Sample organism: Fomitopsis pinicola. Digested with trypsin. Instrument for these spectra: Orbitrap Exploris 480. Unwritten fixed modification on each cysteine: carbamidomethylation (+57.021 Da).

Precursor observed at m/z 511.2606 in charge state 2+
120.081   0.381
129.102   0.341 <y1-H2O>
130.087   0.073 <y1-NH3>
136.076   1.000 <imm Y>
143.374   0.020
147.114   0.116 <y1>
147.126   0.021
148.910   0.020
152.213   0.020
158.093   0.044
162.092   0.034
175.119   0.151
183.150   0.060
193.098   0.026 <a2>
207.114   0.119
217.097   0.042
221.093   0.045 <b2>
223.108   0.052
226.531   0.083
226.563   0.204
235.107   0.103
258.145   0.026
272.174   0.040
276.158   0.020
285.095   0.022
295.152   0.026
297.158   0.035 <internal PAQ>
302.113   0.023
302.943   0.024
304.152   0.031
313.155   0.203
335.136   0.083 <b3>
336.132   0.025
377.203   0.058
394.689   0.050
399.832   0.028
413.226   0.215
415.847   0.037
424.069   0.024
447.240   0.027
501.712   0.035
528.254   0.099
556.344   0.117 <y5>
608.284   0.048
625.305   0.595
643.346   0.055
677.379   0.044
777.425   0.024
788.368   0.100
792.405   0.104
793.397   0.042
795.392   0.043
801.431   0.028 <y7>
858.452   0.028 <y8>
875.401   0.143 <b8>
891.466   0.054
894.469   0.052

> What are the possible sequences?
YGNMPAQLK, 95%

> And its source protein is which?
Benzoquinone reductase (DAEQUDRAFT_765911, A0A165Q201, Daedalea quercina), residues 82 to 90 (not unique: other genes encoding it, 1).

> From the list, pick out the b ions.
b2, b3 and b8.